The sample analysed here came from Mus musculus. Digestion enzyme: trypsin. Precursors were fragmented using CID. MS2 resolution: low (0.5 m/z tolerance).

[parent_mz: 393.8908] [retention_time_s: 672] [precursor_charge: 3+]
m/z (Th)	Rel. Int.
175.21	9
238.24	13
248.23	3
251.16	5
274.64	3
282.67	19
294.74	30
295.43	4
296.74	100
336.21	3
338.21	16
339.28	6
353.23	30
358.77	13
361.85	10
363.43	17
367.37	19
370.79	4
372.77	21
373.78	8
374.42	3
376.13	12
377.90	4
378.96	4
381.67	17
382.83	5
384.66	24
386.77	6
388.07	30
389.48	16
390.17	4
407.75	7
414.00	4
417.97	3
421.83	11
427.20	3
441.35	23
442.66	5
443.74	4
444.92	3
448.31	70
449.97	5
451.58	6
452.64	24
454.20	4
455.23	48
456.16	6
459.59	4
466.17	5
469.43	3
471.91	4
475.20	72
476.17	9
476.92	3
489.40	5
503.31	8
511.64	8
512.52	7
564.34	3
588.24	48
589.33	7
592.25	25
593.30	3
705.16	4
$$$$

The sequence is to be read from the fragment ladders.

The precursor's neutral mass is 1178.651 Da, given m/z 393.8908 and charge 3+.

Beginning at water plus a proton (19.018), read the y ions from the C-terminus:
y1 175.21: +156.19 = R
y2 338.21: +163.00 = Y
y3 475.20: +136.99 = H
y4 588.24: +113.04 = L/I
Interval from the last y ion to the full peptide (MH+): 591.42 = an unassigned stretch

b ladder, read from the N-terminal end, beginning with a proton (1.007):
b ion 455.23: +454.22 = maybe P + Q, after taking off the terminal +229.16; order not shown
b ion 592.25: +137.02 = H

Combined: <gap 454.22>HLHYR. These steps give only the mass of each gap. Read L as L or I.

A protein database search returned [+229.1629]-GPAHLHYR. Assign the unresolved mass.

The gap of 454.22 is [+229.1629]-GPA, calculated 454.274.
Its calculated mass is 1178.651 Da, and the precursor gives 1178.651.

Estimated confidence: secure
Ions assigned:
  296.74 b4²⁺
  475.20 y3
  455.23 b3
  588.24 y4
  388.07 parent-H2O³⁺
  294.74 y4²⁺
  353.23 b5²⁺
  592.25 b4
  363.43 y5²⁺
  338.21 y2
  238.24 y3²⁺
  421.83 b6²⁺
  175.21 y1
  476.17 y3+i
  503.31 b7²⁺
  589.33 y4+i
  456.16 b3+i
  593.30 b4+i